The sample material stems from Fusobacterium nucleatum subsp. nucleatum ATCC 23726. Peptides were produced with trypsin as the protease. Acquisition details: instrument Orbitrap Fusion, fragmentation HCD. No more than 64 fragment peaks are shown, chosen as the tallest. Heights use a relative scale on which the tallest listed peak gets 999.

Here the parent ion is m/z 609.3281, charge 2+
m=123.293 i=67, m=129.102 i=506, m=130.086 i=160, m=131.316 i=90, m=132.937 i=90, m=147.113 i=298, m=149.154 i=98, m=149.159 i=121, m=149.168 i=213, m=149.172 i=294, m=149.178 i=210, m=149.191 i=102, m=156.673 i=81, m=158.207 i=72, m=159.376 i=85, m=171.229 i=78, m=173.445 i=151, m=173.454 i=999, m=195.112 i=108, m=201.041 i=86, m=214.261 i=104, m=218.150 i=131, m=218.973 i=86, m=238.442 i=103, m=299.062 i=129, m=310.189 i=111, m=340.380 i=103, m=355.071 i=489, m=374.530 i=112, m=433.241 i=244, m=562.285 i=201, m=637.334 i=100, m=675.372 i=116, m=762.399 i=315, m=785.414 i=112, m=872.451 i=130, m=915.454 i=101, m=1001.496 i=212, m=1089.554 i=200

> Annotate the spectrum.
y1-H2O 129.102
y1-NH3 130.086
y1 147.113
y2 218.150
b3-H2O 310.189
y4 433.241
y5 562.285
y6 675.372
y7 762.399
b7 785.414
b8 872.451
y9-NH3 1001.496
y10 1089.554

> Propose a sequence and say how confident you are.
KAQQSLESQAK
Reliability: confident, 99%

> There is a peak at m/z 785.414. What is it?
The ion observed at m/z 785.414 is b7. It represents the first 7 residues (KAQQSLE), charge 1+.

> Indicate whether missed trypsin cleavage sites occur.
1 missed, following K1.

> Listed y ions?
y1, y2, y4, y5, y6, y7 and y10.

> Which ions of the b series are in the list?
b7 and b8.